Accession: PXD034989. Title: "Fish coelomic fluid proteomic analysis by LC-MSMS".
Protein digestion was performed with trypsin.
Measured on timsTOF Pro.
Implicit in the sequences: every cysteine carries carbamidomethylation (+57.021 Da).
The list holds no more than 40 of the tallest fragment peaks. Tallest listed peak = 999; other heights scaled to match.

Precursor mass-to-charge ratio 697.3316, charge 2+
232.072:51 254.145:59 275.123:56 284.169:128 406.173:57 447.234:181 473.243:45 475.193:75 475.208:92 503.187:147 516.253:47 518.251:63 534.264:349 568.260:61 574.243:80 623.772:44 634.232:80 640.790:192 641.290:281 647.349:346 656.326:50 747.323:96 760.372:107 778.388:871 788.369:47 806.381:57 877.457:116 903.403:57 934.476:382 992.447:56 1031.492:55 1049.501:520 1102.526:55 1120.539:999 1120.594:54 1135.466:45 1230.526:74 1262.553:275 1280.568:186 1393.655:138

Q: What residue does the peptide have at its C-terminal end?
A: Residue: lysine (K).

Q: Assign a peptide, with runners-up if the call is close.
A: ICADGVMLSYHK
Estimated probability: 0.99
Close rivals: n/a

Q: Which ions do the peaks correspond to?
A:
ion	m/z
y2	284.17
y3	447.23
y4	534.26
y5	647.35
y6	778.39
y7	877.46
y8	934.48
y9	1049.50
y10	1120.54
y11	1280.57
y11(2+)	640.79
y4-H2O	516.25
y6-H2O	760.37
y9-H2O	1031.49
y10-H2O	1102.53
y11-H2O	1262.55
precursor	1393.66
internal-CA	232.07
y11(2+)+i	641.29